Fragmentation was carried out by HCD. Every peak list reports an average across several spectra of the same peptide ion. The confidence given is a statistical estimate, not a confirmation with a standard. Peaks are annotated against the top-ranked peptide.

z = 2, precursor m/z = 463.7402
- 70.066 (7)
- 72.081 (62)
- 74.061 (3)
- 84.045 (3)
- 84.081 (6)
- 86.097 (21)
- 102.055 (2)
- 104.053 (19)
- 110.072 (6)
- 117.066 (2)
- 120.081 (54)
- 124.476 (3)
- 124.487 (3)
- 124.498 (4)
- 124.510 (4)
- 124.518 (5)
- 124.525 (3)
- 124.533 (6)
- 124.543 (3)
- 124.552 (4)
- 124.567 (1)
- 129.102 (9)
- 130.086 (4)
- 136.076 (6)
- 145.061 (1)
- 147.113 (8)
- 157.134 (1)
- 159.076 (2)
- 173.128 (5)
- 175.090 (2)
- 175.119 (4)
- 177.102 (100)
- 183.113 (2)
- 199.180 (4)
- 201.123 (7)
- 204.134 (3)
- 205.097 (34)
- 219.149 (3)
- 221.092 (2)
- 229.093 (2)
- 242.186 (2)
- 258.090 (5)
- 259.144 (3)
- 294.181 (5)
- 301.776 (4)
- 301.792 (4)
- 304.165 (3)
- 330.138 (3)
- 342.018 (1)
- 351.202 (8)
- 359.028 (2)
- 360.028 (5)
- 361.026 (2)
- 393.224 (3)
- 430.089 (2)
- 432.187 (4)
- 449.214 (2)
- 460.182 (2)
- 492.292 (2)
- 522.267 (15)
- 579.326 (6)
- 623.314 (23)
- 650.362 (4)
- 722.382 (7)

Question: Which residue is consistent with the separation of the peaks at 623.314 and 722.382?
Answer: Gap 99.068: valine (V), residue mass 99.068.

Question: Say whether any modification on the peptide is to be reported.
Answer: No.

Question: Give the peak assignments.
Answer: y1 (147.113) | y2 (294.181) | y3 (351.202) | y5 (522.267) | y6 (623.314) | y7 (722.382) | b2 (205.097) | b3 (304.165) | y1-18 (129.102) | y1-17 (130.086) | a2 (177.102) | int TG (159.076) | int VT-28 (173.128) | int VT-18 (183.113) | int VT (201.123) | int GNG (229.093) | int TGNG (330.138) | imm(V) (72.081) | imm(T) (74.061) | imm(K-17) (84.081) | imm(F) (120.081)

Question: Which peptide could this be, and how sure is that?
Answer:
1) GFVTGNGFK - near certain

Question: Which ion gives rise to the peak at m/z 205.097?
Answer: The peak at m/z 205.097 is assigned to b2, which represents the first 2 residues (GF), charge 1+.

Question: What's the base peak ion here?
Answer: Assignment for m/z 177.102: a2, i.e. the first 2 residues (GF), charge 1+, minus CO.

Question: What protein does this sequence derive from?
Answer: ATP-dependent RNA helicase HrpA (hrpA, P43329), residues 1196 to 1204.

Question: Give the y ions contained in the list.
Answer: y1, y2, y3, y5, y6 and y7.